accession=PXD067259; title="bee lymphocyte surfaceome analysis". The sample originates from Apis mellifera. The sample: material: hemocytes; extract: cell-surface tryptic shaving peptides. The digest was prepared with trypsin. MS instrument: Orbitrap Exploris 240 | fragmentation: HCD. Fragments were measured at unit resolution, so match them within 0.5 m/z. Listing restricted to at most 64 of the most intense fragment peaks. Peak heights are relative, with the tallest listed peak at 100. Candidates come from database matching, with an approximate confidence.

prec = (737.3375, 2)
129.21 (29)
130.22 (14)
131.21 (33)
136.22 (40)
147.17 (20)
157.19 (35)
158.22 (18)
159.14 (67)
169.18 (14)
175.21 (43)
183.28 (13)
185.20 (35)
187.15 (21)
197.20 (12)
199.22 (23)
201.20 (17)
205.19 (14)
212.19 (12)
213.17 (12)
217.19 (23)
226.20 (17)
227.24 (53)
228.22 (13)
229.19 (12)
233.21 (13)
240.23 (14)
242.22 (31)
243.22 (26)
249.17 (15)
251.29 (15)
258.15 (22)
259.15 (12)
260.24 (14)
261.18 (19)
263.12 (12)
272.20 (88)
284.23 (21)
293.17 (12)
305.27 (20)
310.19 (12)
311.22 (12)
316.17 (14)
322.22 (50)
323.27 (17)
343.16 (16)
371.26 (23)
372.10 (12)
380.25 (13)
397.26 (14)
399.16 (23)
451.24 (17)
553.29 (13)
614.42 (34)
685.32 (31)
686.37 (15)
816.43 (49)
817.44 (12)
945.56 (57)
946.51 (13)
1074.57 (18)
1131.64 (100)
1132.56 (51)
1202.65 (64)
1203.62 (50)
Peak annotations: a2 at 131.21, imm. Y at 136.22, y1-H2O at 157.19, b2 at 159.14, y1 at 175.21, b3 at 272.20, y2-NH3 at 305.27, y2 at 322.22, b4 at 343.16, y3 at 451.24, y4 at 614.42, y5 at 685.32, y5 iso1 at 686.37, y6 at 816.43, y6 iso1 at 817.44, y7 at 945.56, y7 iso1 at 946.51, y8 at 1074.57, y9 at 1131.64, y9 iso1 at 1132.56, y10 at 1202.65, y10 iso1 at 1203.62
Possible peptides:
1) SALAGEEMAYEFR (prob. 0.99)
Formula: C64H96N16O22S; Theoretical neutral mass: 1472.6606 Da; Intensity explained: 55%; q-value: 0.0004; Source protein: Phosphate carrier protein, mitochondrial (PiC, A0A7M7R8K0); Position in protein: 142-154; Protein's organism: Apis mellifera; Observed mass: 1472.660 Da; Specificity: one end was not made by the enzyme; Residues the ladder does not order: S1-A2